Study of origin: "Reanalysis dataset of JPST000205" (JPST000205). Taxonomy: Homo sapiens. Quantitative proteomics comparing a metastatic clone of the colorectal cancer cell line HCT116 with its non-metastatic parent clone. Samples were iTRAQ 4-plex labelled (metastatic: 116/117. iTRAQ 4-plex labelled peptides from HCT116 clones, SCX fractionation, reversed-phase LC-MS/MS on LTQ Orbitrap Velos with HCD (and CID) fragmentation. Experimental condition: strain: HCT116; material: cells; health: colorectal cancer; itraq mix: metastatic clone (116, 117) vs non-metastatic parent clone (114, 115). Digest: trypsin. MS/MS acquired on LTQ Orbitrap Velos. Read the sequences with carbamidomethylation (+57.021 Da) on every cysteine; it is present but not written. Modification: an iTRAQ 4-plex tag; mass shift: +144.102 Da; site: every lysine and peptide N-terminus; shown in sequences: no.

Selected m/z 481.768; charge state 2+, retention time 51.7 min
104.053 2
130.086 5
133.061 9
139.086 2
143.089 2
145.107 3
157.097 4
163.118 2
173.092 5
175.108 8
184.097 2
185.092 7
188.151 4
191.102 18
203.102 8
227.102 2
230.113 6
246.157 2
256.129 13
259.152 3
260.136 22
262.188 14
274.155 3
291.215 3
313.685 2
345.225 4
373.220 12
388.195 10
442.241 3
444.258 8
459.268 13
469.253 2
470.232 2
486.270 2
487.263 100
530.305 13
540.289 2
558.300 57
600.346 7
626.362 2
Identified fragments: y2 +TA (191.102), b1 +D (260.136), b2 +L (373.220), b3 +N (487.263), b4 +A (558.300), y2-H2O (173.092), b3-H2O (469.253), b3-NH3 (470.232), b4-H2O (540.289), a2 (345.225), a3 (459.268), a4 (530.305), internal TT-CO (175.108), internal TT-H2O (185.092), internal TT (203.102), cleaved tag (145.107)
Call: DLNAITTA
Match probability: 95%
Modifications: only the fixed ones; Chemical formula: C38[13C]3H71N10[15N]O15; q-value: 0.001; Protein: Neogenin (NEO1, Q92859); Order not fixed by the main ion series: I5-T6, T7-A8